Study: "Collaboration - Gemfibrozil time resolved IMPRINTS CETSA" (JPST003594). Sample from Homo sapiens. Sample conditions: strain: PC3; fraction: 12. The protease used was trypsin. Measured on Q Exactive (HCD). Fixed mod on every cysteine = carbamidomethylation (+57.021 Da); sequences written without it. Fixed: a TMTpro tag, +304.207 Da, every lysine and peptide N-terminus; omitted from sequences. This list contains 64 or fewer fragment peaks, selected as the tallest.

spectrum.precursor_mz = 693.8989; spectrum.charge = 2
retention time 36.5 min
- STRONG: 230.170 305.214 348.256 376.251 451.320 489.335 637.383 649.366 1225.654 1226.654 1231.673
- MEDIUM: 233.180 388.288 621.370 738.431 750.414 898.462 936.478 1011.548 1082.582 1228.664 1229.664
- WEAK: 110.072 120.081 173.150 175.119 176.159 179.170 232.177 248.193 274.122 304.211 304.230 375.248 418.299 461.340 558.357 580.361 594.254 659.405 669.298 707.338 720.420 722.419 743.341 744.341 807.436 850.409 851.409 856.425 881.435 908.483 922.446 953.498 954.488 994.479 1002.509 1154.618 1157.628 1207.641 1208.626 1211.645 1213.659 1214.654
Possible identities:
1. ALCTGEK 95%
Modified residues: only the fixed ones; Theoretical neutral mass: 1385.7834 Da; Matched intensity: 57%; Bond coverage: 6 of 6; Observed mass: 1385.783 Da; Order not shown by the fragments: none
Matched peaks: 376.251 -> b1, 451.320 -> y1, 489.335 -> b2, 305.214 -> tag ion, 637.383 -> y3, 348.256 -> a1, 649.366 -> b3, 738.431 -> y4, 898.462 -> y5, 936.478 -> b6, 1011.548 -> y6, 750.414 -> b4, 621.370 -> a3, 461.340 -> a2, 580.361 -> y2, 807.436 -> b5, 908.483 -> a6, 722.419 -> a4, 720.420 -> y4-H2O, 274.122 -> internal LC, 881.435 -> y5-NH3